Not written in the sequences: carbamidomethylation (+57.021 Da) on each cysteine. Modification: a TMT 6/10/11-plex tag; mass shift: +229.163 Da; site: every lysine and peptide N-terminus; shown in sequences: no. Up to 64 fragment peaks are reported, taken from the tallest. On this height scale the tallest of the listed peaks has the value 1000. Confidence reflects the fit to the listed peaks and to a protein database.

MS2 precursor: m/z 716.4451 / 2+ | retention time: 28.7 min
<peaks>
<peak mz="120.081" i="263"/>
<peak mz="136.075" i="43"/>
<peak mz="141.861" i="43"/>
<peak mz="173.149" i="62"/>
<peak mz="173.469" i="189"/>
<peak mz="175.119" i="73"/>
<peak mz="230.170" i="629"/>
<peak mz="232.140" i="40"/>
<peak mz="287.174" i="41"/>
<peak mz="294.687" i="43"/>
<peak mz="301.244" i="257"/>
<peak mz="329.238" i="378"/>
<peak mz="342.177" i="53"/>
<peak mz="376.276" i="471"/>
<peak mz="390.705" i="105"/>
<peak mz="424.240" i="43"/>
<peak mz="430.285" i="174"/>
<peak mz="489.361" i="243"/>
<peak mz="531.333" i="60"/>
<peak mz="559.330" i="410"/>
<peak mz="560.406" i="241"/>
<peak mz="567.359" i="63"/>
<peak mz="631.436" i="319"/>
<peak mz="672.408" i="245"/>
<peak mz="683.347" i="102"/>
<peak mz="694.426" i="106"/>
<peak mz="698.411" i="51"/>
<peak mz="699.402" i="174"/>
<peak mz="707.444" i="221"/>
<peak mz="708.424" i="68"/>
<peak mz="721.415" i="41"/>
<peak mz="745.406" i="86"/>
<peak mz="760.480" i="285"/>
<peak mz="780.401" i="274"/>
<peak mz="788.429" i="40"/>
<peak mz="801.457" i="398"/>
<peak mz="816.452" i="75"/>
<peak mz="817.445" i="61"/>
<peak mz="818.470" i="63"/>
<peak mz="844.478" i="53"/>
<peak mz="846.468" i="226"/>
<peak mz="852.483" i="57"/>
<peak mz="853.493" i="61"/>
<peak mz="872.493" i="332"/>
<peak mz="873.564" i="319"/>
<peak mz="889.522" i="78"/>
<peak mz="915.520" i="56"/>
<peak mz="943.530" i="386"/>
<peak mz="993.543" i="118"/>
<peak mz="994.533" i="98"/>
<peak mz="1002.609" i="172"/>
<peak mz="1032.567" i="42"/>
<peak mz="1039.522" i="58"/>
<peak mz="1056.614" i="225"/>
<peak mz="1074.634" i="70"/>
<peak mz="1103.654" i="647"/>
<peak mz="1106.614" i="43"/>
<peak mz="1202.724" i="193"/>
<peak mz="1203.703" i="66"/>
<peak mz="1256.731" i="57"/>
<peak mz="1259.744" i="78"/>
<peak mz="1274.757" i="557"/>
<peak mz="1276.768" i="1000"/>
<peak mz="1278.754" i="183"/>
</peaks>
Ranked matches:
#1 VTELEAALK - 0.99
Monoisotopic mass: 1430.8750 Da
Intensity explained: 53%
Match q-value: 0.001
Order not fixed by the main ion series: none
Peak identities:
- 1103.65: y8
- 230.17: tag ion
- 376.28: y1
- 559.33: b3
- 801.46: b5
- 943.53: b7
- 329.24: b1
- 872.49: b6
- 873.56: y6
- 631.44: y4
- 760.48: y5
- 301.24: a1
- 672.41: b4
- 489.36: y2
- 1056.61: b8
- 707.44: precursor-H2O 2+
- 430.29: b2
- 1002.61: y7
- 531.33: a3

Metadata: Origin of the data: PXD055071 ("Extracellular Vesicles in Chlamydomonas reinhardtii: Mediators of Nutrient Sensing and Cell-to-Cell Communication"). Sample origin: Chlamydomonas reinhardtii. The sample: material: extracellular vesicles from culture medium. Peptides were generated by digestion with trypsin. MS instrument: Orbitrap Fusion | fragmentation: HCD.